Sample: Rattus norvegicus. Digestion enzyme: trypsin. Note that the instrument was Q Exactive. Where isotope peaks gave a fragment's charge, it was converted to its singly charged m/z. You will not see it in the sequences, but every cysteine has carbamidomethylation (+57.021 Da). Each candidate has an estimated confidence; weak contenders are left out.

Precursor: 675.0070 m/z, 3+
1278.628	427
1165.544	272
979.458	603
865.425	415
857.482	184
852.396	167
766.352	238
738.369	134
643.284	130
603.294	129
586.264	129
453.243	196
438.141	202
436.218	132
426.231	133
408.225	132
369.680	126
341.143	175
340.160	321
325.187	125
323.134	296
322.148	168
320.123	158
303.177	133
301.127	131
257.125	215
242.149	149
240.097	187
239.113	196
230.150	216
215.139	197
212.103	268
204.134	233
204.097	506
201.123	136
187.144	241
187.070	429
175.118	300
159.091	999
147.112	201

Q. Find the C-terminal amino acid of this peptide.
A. Asparagine, i.e. N.

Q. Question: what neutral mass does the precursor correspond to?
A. From (m/z − 1.00728) × 3 we get 2021.999 Da.

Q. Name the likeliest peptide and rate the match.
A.
* TKVCNYVNWIQQTIAAN: 0.99

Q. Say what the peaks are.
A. 159.091: Imm-W, 187.070: y2-NH3, 187.144: TI-CO internal, 204.097: y2, 215.139: TI internal, 230.150: b2, 242.149: IQ internal, 257.125: y3-H2O, 301.127: NW internal, 438.141: CNY internal, 586.264: b5-NH3, 603.294: b5, 766.352: b6, 865.425: b7, 979.458: b8, 1165.544: b9, 1278.628: b10

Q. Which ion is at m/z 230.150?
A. m/z 230.150, ion b2, the first 2 residues (TK), charge 1+.